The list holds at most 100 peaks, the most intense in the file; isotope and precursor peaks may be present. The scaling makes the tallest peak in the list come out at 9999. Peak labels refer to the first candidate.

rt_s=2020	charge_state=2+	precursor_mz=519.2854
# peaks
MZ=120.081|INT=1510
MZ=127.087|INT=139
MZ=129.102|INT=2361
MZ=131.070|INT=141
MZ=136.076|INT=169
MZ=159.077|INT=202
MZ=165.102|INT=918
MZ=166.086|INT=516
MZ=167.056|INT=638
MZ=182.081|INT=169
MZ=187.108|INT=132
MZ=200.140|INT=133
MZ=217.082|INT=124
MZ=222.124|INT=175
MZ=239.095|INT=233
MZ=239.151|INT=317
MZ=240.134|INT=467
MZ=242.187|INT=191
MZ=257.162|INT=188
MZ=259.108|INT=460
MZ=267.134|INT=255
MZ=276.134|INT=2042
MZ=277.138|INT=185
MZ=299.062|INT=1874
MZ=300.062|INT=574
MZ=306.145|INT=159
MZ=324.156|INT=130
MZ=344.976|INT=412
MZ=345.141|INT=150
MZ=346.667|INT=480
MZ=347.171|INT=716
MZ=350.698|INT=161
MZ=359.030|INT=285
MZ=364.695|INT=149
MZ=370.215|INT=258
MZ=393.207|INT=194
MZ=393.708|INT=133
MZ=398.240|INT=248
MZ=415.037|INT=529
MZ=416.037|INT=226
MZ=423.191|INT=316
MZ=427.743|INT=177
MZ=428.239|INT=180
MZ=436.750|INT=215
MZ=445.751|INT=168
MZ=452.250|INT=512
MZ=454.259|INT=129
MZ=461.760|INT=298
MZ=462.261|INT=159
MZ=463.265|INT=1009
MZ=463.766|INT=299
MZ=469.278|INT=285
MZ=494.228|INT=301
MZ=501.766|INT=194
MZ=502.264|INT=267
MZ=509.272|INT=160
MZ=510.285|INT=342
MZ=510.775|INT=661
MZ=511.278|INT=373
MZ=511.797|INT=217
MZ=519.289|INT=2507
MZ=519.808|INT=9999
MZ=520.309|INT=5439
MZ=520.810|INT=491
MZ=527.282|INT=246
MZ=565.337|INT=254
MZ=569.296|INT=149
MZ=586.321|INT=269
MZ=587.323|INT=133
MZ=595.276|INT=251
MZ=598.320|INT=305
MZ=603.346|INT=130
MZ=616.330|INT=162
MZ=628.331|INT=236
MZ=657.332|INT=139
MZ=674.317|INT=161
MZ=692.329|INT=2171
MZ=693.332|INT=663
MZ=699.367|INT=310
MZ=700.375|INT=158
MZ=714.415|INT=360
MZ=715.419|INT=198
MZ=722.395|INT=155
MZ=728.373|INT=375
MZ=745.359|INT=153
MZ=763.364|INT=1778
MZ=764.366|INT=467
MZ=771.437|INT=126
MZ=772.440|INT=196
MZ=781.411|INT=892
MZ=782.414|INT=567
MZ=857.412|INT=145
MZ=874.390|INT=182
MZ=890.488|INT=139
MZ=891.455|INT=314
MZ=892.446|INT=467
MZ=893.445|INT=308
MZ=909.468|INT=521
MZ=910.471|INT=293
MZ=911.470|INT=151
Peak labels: y1+ +F (166.086); y2+ +T (267.134); y3+ +G (324.156); y4+ +K (452.250); y5+ +L (565.337); y7+ +SE (781.411); y8+ +Q (909.468); b2+ +KQ (257.162); b5+ +SEL (586.321); b6+ +K (714.415); b7+ +G (771.437); b8++ +T (436.750); y3-H2O+ (306.145); y8-H2O+ (891.455); y8-NH3+ (892.446); b2-H2O+ (239.151); b2-NH3+ (240.134); b5-NH3+ (569.296); b8-H2O++ (427.743); p-H2O++ (510.285); p-NH3++ (510.775); p++ (519.289); internal-QSE (345.141); immonium F (120.081); p-NH3++ M+1 (511.278); b5+ M+1 (587.323); b6+ M+1 (715.419); y7+ M+1 (782.414); y8-NH3+ M+1 (893.445); y8+ M+1 (910.471); y8+ M+2 (911.470)
Likeliest peptide: KQSELKGTF
Certainty: 0.99
Calculated mass: 1036.5553 Da; Precursor error: +0.9 ppm; Backbone bonds with an ion: 7 of 8; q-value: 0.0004; From protein: C-type lectin domain family 1 member B (CLEC1B, Q9P126); Protein positions: 86-94; Protein's organism: Homo sapiens; Neutral mass: 1036.556 Da; Residues the ladder does not order: S3-E4

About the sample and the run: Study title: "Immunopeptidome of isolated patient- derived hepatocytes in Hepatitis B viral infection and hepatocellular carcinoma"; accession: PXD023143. The sample comes from Homo sapiens. HLA-I immunoprecipitation from isolated hepatocytes; peptides eluted with 0.15% TFA, 10 kDa filtered, C18/HLB desalted; nanoLC (50 cm C18, 2 h gradient) on Orbitrap Fusion Lumos, positive mode, DDA with HCD fragmentation. Recorded for this sample: extract: HLA-I bound peptides (immunoprecipitation). The peptides under study were measured in the absence of a protease digestion step. Peptides were fragmented with HCD and the spectra were recorded on Orbitrap Fusion Lumos.